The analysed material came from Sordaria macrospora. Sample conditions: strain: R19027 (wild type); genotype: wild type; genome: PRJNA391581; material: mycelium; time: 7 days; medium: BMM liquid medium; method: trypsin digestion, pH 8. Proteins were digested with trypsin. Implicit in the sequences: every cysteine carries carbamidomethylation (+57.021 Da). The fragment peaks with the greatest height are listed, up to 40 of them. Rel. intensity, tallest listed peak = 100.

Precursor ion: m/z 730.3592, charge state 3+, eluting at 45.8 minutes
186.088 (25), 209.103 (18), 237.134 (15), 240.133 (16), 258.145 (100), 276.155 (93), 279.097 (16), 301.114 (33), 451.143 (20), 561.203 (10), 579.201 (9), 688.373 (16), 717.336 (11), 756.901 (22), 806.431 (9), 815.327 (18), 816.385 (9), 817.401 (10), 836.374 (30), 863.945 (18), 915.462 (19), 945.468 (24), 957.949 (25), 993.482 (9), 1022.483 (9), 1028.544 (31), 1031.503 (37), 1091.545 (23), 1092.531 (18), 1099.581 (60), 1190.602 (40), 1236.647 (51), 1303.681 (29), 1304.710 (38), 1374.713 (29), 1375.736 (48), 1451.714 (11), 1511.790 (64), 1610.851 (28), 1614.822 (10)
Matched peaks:
276.155  y2 +EK
836.374  y7
1091.545  y9 +VR
1190.602  y10 +V
1303.681  y11 +L
1374.713  y12 +A
1511.790  y13 +H
1610.851  y14 +V
186.088  b3 +GAG
301.114  b4 +D
579.201  b6 +YD
815.327  b8 +VH
258.145  y2-H2O
993.482  y17-H2O 2+
1022.483  y18-NH3 2+
561.203  b6-H2O
817.401  b16-H2O 2+
209.103  HA internal
237.134  VH internal
279.097  DY internal
451.143  GDYD internal
Shortlist:
1) GAGDYDVHALVVRPSNFDEK - secure
Theoretical neutral mass: 2188.0549 Da
Share of listed intensity explained: 57%
Backbone bonds with an ion: 10 of 19
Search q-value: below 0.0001
Protein match: Dipeptidyl-peptidase V (SMACR_04565, A0A8S9A5Q7)
Location: 480-499
Measured neutral mass: 2188.056 Da